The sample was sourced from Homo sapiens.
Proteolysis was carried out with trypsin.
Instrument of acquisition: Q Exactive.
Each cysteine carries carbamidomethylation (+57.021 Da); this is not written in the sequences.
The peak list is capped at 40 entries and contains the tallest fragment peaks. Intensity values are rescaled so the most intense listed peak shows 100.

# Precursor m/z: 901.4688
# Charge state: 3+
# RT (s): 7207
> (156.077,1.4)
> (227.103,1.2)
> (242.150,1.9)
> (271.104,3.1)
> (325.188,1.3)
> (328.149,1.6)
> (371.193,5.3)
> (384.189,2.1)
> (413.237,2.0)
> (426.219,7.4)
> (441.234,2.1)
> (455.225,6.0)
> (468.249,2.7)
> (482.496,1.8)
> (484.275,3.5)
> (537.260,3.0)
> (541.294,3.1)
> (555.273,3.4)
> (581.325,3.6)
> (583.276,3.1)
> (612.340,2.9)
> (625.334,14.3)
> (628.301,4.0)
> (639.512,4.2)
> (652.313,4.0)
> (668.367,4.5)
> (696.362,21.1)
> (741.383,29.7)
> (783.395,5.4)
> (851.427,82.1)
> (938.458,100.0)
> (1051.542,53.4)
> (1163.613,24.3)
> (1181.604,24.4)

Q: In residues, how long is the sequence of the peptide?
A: 27 residues.

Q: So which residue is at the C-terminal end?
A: H, histidine.

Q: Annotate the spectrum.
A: y1 at 156.077; y2 at 271.104; y3 at 384.189; y4 at 455.225; y6 at 625.334; y8 at 851.427; y8(2+) at 426.219; y9 at 938.458; y10 at 1051.542; b3 at 242.150; b4 at 371.193; b5 at 484.275; b6 at 541.294; b7 at 612.340; b8 at 741.383; b12 at 1181.604; EP internal at 227.103; PET internal at 328.149; GLEL internal at 413.237; PETI internal at 441.234; PEGLA internal at 468.249

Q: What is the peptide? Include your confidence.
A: AGLELGAEPETIVNSGLISPEGLAIDH, firm, 99%

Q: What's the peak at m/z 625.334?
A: You are looking at y6 at m/z 625.334, which corresponds to the last 6 residues (GLAIDH), charge 1+.

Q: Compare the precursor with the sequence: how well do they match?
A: Error in ppm: +1.3 (calculated m/z 901.4676).

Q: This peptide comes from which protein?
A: Nidogen-2 (NID2, Q14112), residues 1169 to 1195.